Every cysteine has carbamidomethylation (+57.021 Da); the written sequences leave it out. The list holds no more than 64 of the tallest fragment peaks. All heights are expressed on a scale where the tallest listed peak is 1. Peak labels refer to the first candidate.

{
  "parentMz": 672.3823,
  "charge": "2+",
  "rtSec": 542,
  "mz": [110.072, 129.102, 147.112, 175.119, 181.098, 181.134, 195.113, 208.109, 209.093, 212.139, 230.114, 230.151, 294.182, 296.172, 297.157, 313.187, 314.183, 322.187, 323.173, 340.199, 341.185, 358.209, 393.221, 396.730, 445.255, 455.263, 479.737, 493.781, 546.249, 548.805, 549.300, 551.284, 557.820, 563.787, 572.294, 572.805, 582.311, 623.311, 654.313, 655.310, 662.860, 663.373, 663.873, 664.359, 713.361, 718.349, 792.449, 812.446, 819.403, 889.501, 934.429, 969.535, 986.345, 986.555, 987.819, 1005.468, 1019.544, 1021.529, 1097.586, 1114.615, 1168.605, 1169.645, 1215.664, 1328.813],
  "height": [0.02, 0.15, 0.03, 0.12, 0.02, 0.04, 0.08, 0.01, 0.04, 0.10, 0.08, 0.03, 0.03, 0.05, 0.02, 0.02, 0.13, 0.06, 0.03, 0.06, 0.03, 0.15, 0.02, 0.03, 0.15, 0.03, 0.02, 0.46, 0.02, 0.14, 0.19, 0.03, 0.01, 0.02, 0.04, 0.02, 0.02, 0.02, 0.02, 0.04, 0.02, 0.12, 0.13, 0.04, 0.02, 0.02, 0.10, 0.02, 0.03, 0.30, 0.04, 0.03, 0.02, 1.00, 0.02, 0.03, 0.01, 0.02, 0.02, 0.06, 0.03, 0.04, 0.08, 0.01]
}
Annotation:
y1 175.119
y5 582.311
y7 792.449
y7++ 396.730
y8 889.501
y8++ 445.255
y9 986.555
y9++ 493.781
y10 1114.615
y11 1215.664
b2 230.151
b3 358.209
b4 455.263
b11 1169.645
y9-NH3 969.535
y10-NH3 1097.586
y10-NH3++ 549.300
b2-H2O 212.139
b3-H2O 340.199
b3-NH3 341.185
prec-H2O++ 663.373
prec-NH3++ 663.873
int PP 195.113
int TQ 230.114
int LQA 313.187
int QPP 323.173
Imm-H 110.072
Sequences that fit:
1. KTQPPPLQAAHR - 0.99
PTMs: none; Molecular formula: C59H98N20O16; Monoisotopic mass: 1342.7470 Da; Mass error: +2.3 ppm; Matched intensity: 73%; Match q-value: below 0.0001; Source protein: Collagen alpha-3(VI) chain (Col6a3, E9PWQ3); Protein positions: 3194-3205; Organism: Mus musculus; Precursor neutral mass: 1342.750 Da

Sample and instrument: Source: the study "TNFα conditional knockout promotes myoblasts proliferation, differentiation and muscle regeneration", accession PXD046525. The sample material stems from Mus musculus. The study asks how loss of TNFα in muscle affects myoblast differentiation and which proteins in the TNFα pathway change. Primary myoblasts from floxed control and TNFα conditional knockout mice were differentiated for 2 days, and their nuclear and cytoplasmic proteins were profiled separately. Sample details: material: primary myoblasts; genotype: floxed control (Tnf flox); time: 2 days differentiation; extract: nuclear protein fraction. Proteolysis was carried out with trypsin. Fragmentation by HCD; spectra measured on Orbitrap Exploris 480.